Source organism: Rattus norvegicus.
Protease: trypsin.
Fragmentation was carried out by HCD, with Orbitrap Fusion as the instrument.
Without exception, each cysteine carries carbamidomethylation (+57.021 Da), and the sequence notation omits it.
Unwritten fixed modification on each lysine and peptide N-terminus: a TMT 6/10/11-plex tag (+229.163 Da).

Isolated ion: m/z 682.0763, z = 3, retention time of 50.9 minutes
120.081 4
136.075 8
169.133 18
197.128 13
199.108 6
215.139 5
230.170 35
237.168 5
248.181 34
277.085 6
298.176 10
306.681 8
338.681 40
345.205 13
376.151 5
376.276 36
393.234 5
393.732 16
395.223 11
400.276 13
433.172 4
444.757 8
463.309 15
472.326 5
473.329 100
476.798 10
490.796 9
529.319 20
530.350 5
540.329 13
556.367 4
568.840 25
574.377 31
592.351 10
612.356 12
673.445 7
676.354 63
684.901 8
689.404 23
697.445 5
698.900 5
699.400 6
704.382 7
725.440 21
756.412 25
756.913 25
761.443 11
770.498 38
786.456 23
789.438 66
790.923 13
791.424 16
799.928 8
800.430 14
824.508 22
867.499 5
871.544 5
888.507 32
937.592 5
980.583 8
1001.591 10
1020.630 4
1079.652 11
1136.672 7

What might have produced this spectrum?
* GLEM[Oxidation]LVLTATPVTPK (99%)

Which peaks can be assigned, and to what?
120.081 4 unassigned
136.075 8 unassigned
169.133 18 internal PV-CO
197.128 13 internal PV
199.108 6 internal TP
215.139 5 internal LT
230.170 35 tag ion
237.168 5 y2^2
248.181 34 unassigned
277.085 6 internal EM[Oxidation]
298.176 10 internal TPV
306.681 8 unassigned
338.681 40 unassigned
345.205 13 unassigned
376.151 5 unassigned
376.276 36 y1
393.234 5 unassigned
393.732 16 unassigned
395.223 11 unassigned
400.276 13 b2
433.172 4 unassigned
444.757 8 unassigned
463.309 15 unassigned
472.326 5 unassigned
473.329 100 y2
476.798 10 unassigned
490.796 9 unassigned
529.319 20 b3
530.350 5 unassigned
540.329 13 unassigned
556.367 4 y3-H2O
568.840 25 unassigned
574.377 31 y3
592.351 10 unassigned
612.356 12 b4-CH4SO
673.445 7 y4
676.354 63 b4
684.901 8 unassigned
689.404 23 unassigned
697.445 5 unassigned
698.900 5 unassigned
699.400 6 unassigned
704.382 7 unassigned
725.440 21 b5-CH4SO
756.412 25 unassigned
756.913 25 unassigned
761.443 11 a5
770.498 38 y5
786.456 23 unassigned
789.438 66 b5
790.923 13 unassigned
791.424 16 unassigned
799.928 8 unassigned
800.430 14 unassigned
824.508 22 b6-CH4SO
867.499 5 unassigned
871.544 5 y6
888.507 32 b6
937.592 5 b7-CH4SO
980.583 8 unassigned
1001.591 10 b7
1020.630 4 unassigned
1079.652 11 unassigned
1136.672 7 unassigned

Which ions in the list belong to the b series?
b2, b3, b4, b5, b6 and b7.

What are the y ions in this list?
y1, y2, y3, y4, y5 and y6.

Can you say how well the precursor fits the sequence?
Calculation gives m/z 682.0758, hence an error of +0.7 ppm.

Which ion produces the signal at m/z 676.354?
The signal at m/z 676.354 corresponds to b4, namely the first 4 residues (GLEM), charge 1+.